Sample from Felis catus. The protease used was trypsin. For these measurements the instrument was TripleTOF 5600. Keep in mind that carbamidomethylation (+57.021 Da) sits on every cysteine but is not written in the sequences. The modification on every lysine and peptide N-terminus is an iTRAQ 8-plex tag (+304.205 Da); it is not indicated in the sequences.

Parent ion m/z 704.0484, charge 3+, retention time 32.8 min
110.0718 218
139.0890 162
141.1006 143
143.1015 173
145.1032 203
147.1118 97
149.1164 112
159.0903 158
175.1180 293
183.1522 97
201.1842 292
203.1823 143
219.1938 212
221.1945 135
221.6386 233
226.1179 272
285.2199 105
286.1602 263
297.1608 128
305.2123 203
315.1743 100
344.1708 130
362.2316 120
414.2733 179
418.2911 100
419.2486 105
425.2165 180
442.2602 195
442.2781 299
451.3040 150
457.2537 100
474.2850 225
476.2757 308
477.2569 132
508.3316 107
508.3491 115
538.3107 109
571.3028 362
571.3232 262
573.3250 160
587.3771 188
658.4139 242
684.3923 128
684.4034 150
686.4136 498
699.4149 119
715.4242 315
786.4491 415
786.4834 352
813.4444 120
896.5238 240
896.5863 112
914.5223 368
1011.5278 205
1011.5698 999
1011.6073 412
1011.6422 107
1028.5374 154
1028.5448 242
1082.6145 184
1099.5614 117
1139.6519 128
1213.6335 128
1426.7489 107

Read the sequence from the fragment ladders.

The precursor sits at m/z 704.0484 with charge 3+, so the neutral mass is 2109.123 Da.

Start at 19.018 (water plus a proton) and follow the y series from the C-terminus:
y1 175.1180: +156.1002 = R
y3 474.2850: +299.1670 = perhaps L/I + W (order unknown)
y4 587.3771: +113.0921 = L/I
y5 715.4242: +128.0471 = Q
y6 786.4491: +71.0249 = A
y7 914.5223: +128.0732 = Q
y8 1011.5698: +97.0475 = P
y9 1082.6145: +71.0447 = A
y10 1139.6519: +57.0374 = G
y? 1426.7489: +287.0970 = a stretch that the mass alone does not identify
Last y ion to MH+: 683.38 = a stretch that the mass alone does not identify

b ladder from the N-terminus, baseline proton = 1.007:
b1 442.2781: +441.2708 = H with the terminal +304.21
b2 571.3232: +129.0451 = E
b3 684.4034: +113.0802 = L/I
b4 813.4444: +129.0410 = E
b? 1028.5374: +215.0930 = perhaps N + T, or Q + S (order unknown)
b? 1099.5614: +71.0240 = A

Joining the ladders at b 813.4444 and y 1139.6519: 158.04 = a stretch that the mass alone does not identify

These steps get as far as HELE<158.04>GAPQAQL<299.1670>R, leaving the gaps open. L = Leu or Ile.

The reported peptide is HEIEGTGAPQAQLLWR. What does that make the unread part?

158.04 = GT (calculated 158.069)
299.1670 = LW (calculated 299.163)
Total: 2109.127 Da calculated, 2109.123 Da from the precursor.

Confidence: 99%
Assignments: imm. H 110.0718; imm. W 159.0903; y_1 175.1180; b_1++ 221.6386; internal PQ 226.1179; b_2++ 286.1602; whole tag 305.2123; y_2-NH3 344.1708; a_1 414.2733; internal PQAQ 425.2165; b_1 442.2781; y_3-NH3 457.2537; y_3 474.2850; b_6-H2O++ 477.2569; b_2 571.3232; y_4 587.3771; b_3 684.4034; y_5 715.4242; y_6 786.4491; b_4 813.4444; y_7 914.5223; y_8 1011.5698; b_7 1028.5374; y_9 1082.6145; b_8 1099.5614; y_10 1139.6519; y_13 1426.7489